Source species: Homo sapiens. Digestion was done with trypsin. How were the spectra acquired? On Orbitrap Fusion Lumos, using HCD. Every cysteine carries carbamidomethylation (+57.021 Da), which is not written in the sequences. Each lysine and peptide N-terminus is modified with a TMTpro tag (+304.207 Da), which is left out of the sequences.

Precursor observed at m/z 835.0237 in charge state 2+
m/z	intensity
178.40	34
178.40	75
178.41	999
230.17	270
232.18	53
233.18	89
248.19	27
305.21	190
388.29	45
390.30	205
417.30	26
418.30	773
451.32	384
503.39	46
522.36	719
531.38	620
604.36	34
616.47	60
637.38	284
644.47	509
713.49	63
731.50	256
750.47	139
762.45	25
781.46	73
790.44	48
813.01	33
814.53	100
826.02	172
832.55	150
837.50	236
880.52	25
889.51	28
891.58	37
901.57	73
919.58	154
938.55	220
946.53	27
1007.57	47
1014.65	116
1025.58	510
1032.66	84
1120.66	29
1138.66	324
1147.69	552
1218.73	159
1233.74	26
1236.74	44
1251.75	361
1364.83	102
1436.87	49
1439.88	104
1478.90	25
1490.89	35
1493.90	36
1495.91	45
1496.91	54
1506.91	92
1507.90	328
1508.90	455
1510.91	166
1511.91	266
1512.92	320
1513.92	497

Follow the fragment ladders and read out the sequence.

The precursor appears at m/z 835.0237 with charge 2+; its neutral mass is 1668.033 Da.

y ions, from the C-terminus, starting at water plus a proton (19.018):
y1 451.32: +432.30 = K(+304.21)
y2 522.36: +71.04 = A
y3 637.38: +115.02 = D
y4 750.47: +113.09 = L/I
y5 837.50: +87.03 = S
y6 938.55: +101.05 = T
y7 1025.58: +87.03 = S
y8 1138.66: +113.08 = L/I
y9 1251.75: +113.09 = L/I
Beyond the last y ion, up to the whole peptide (MH+): 417.29 = L/I with the terminal +304.21

b ions: N-terminus first, starting mass one proton (1.007):
b1 418.30: +417.29 = L/I with the terminal +304.21
b2 531.38: +113.08 = L/I
b3 644.47: +113.09 = L/I
b4 731.50: +87.03 = S
b5 832.55: +101.05 = T
b6 919.58: +87.03 = S
b7 1032.66: +113.08 = L/I
b8 1147.69: +115.03 = D
b9 1218.73: +71.04 = A
Delta (MH+ - H2O - last b): 432.30 = K(+304.21)

The spectrum is assigned to LLLSTSLDAK, calculated mass 1668.032 Da. The mass differences alone cannot distinguish L from I.

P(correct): 0.99
Assignments: b(1) at 418.30 | y(2) at 522.36 | b(2) at 531.38 | b(8) at 1147.69 | y(7) at 1025.58 | b(3) at 644.47 | y(1) at 451.32 | y(9) at 1251.75 | y(8) at 1138.66 | y(3) at 637.38 | b(4) at 731.50 | y(5) at 837.50 | y(6) at 938.55 | a(1) at 390.30 | intact tag at 305.21 | precursor-H2O^2 at 826.02 | b(9) at 1218.73 | b(6) at 919.58 | b(5) at 832.55 | y(4) at 750.47 | b(7)-H2O at 1014.65 | b(5)-H2O at 814.53 | b(7) at 1032.66 | b(6)-H2O at 901.57 | b(4)-H2O at 713.49 | a(3) at 616.47 | y(7)-H2O at 1007.57 | a(2) at 503.39 | a(6) at 891.58 | y(8)-H2O at 1120.66 | y(9)-H2O at 1233.74